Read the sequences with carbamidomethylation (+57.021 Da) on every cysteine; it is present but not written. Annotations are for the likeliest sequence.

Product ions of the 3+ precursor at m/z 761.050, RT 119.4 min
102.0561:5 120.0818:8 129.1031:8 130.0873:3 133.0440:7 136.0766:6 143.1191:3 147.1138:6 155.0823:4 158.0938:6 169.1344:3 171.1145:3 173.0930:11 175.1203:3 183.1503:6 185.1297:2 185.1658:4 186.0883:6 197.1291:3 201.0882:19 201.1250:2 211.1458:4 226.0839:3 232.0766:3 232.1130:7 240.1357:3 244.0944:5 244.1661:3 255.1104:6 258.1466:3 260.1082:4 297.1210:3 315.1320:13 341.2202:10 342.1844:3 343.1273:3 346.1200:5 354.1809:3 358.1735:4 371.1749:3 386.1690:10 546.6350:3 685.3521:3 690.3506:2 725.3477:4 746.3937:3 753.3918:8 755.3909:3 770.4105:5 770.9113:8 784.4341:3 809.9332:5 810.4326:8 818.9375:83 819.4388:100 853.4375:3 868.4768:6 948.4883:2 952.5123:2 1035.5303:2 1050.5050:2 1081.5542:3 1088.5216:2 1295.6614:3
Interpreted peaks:
147.1138 y1+ +K
725.3477 y6+
952.5123 y8+ +VK
1081.5542 y9+ +E
770.4105 y13++
818.9375 y14++ +P
868.4768 y15++ +V
948.4883 y16++ +C
201.0882 b2+ +AE
315.1320 b3+ +N
386.1690 b4+ +A
129.1031 y1-H2O+
130.0873 y1-NH3+
258.1466 y2-H2O+
809.9332 y14-H2O++
297.1210 b3-H2O+
173.0930 a2+
358.1735 a4+
158.0938 int(NA-CO)
169.1344 int(VP-CO)
186.0883 int(NA)
197.1291 int(VP)
226.0839 int(EN-H2O)
232.0766 int(AC)
232.1130 int(CV-CO)
244.0944 int(EN)
260.1082 int(CV)
342.1844 int(PPF)
346.1200 int(NAC)
102.0561 immonium E
120.0818 immonium F
133.0440 immonium C(cam)
136.0766 immonium Y
770.9113 y13++ M+1
810.4326 y14-H2O++ M+1
819.4388 y14++ M+1
Proposed peptide: AENACVPPFTIEVKANTYEK (confidence 99%)
Theoretical neutral mass: 2280.1096 Da
Intensity explained: 79%
Bond coverage: 10 of 19
Organism: Homo sapiens
Measured neutral mass: 2280.128 Da
Order not shown by the fragments: A1-E2, P8-I11, V13-K14, A15-E19

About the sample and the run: Taxon: Homo sapiens. Conditions of this sample: method: Q Exactive, LC-MS/MS. Digest: trypsin. The data were collected using HCD fragmentation.